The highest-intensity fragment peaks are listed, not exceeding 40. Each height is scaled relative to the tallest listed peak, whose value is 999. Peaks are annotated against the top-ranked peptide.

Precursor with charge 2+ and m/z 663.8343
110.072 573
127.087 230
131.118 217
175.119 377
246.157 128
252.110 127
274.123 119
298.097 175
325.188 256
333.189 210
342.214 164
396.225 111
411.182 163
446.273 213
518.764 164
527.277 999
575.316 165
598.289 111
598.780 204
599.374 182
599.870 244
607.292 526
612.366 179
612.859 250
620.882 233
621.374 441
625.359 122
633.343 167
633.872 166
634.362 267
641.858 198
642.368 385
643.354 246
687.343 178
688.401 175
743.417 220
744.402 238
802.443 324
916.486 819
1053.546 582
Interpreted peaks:
mz,ion
175.119,y1 +R
333.189,y3 +GT
446.273,y4 +I
575.316,y5 +E
688.401,y6 +L
802.443,y7 +N
916.486,y8 +N
1053.546,y9 +H
527.277,y9++
607.292,y10++ +C[Carbamidomethyl]
274.123,b2 +IC[Carbamidomethyl]
411.182,b3 +H
518.764,y9-NH3++
598.289,y10-H2O++
598.780,y10-NH3++
252.110,HN internal
298.097,C[Carbamidomethyl]H internal
110.072,H immonium
Proposed sequence: IC[Carbamidomethyl]HNNLEIGTR
Match confidence: 0.99
PTMs: carbamidomethylation on C2; Formula: C54H91N19O18S; Theoretical neutral mass: 1325.6510 Da; Precursor mass error: +2.3 ppm; Backbone bonds with an ion: 9 of 10; Residues whose order the peaks leave open: G9-T10

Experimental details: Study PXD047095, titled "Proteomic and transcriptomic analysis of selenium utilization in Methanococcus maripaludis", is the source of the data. The analysed material came from Methanococcus maripaludis. Conditions of this sample: strain: JJ (DSM 2067); genome: CP026606; material: cells; medium: McSe medium. The proteins underwent trypsin digestion. Instrument: Q Exactive; fragmentation: HCD.